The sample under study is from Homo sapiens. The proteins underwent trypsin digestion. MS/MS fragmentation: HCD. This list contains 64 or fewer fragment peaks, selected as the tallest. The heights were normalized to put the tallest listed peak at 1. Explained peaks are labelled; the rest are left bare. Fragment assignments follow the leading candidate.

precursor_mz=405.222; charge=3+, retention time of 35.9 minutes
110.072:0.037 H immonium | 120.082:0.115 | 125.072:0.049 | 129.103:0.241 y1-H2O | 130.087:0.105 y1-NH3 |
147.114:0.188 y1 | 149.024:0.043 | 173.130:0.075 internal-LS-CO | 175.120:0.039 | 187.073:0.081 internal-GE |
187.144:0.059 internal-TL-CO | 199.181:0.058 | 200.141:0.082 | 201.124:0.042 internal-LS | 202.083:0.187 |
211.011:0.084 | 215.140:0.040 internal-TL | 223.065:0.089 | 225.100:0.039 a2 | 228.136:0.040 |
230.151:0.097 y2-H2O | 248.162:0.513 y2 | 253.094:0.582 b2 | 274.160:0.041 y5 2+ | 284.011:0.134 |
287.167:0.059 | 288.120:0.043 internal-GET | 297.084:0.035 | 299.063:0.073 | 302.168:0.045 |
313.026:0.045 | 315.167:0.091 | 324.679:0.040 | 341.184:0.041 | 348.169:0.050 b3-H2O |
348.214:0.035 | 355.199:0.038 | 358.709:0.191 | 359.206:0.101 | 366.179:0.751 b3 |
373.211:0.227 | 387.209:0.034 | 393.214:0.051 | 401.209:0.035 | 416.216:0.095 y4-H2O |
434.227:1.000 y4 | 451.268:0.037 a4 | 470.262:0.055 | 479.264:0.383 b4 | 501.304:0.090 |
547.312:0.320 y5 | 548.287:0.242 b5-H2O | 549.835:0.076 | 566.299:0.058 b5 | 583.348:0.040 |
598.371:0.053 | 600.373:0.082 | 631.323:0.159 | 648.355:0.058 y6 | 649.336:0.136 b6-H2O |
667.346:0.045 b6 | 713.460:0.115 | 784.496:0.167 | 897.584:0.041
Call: DHILSTLGETK
Conf.: 99%
Modifications: none
Matched intensity: 65%
Cleavages seen: 8 of 10
From protein: Transcription regulator protein BACH1 (BACH1, O14867)
Taxon: Homo sapiens
Measured neutral mass: 1212.644 Da
Stretches of unproven order: D1-H2, G8-E9